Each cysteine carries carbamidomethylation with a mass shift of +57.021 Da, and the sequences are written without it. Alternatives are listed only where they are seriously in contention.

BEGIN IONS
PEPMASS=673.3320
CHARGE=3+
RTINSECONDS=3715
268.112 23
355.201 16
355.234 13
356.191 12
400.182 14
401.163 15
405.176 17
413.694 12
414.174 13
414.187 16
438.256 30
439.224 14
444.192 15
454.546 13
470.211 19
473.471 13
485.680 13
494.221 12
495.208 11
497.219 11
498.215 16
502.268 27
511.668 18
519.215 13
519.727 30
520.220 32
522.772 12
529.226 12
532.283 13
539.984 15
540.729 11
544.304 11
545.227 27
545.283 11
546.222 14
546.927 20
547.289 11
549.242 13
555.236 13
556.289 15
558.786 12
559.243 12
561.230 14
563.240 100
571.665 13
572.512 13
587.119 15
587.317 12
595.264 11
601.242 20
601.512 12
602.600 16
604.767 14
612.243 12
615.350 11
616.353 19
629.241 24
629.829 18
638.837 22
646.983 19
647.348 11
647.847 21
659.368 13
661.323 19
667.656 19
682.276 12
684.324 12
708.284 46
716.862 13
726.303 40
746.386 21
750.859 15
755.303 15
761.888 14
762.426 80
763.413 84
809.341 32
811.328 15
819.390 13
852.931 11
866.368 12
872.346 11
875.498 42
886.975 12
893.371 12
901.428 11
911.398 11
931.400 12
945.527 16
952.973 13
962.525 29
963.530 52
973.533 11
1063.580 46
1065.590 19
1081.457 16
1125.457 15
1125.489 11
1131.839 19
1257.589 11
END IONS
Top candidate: PSGGYTYTQTSIFLFHAK (probable, 90%)
Monoisotopic mass: 2016.9945 Da
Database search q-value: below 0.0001
Order not fixed by the main ion series: P1-T6, T8-Q9, H16-K18
Labelled peaks: 355.201 (y3), 438.256 (y7++), 444.192 (b5-H2O), 494.221 (int(TYTQ)), 502.268 (y4), 529.226 (int(YTYT)), 545.227 (b6-H2O), 545.283 (int(FLFH)), 563.240 (b6), 587.317 (y10-H2O++), 615.350 (y5), 667.656 (prec-NH3+++), 708.284 (b7-H2O), 726.303 (b7), 762.426 (y6), 809.341 (b8-H2O), 875.498 (y7), 945.527 (y8-NH3), 962.525 (y8), 1063.580 (y9), 1125.489 (b11-H2O)

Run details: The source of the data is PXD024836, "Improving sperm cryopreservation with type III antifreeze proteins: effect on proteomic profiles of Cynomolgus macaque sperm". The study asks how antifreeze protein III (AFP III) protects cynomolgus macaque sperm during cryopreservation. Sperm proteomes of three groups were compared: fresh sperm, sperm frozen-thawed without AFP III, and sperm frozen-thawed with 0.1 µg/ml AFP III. Sample conditions: organism: Macaca fascicularis; material: sperm. Peptides were generated by digestion with trypsin. Acquisition instrument: timsTOF Pro.